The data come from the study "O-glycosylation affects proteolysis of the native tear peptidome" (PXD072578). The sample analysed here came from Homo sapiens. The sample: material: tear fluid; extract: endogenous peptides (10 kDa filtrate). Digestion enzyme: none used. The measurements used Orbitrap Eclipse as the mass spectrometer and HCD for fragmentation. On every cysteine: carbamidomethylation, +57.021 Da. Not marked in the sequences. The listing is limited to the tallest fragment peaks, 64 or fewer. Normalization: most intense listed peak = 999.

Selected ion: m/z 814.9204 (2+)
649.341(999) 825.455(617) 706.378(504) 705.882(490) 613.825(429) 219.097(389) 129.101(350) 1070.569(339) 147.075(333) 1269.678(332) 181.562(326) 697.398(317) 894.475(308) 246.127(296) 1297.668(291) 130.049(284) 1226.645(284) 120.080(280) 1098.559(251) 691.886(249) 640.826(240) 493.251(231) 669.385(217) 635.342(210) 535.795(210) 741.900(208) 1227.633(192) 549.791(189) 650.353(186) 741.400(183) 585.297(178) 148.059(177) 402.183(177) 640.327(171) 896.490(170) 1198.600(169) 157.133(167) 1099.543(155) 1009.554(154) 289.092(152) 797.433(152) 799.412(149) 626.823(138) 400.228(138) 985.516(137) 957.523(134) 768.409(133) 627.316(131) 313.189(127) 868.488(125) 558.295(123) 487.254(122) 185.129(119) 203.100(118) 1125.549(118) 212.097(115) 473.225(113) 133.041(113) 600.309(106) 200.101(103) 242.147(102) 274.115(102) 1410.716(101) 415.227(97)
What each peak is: 148.059: y1 +E, 219.097: y2 +A, 400.228: b3 +KRD, 487.254: b4 +S, 697.398: b6 +PI, 825.455: b7 +Q, 493.251: b8^2+ +C, 1098.559: b9 +I, 549.791: b9^2+, 1226.645: b10 +Q, 613.825: b10^2+, 1297.668: b11 +A, 649.341: b11^2+, 705.882: b12^2+ +I, 741.400: b13^2+ +A, 130.049: y1-H2O, 1125.549: y10-NH3, 640.327: b11-H2O^2+, 640.826: b11-NH3^2+, 1269.678: a11, 157.133: internal AI-CO, 185.129: internal AI, 200.101: internal QA, 313.189: internal IQA, 402.183: internal IQC, 133.041: imm. C(cam), 706.378: b12^2+ iso1, 741.900: b13^2+ iso1
Rank 1: KRDSPIQCIQAIAE
Confidence: very high, 99%
Modified residues: only the fixed ones
Mass error: -5.5 ppm
Explained intensity: 54%
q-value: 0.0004
Order not fixed by the main ion series: K1-D3, P5-I6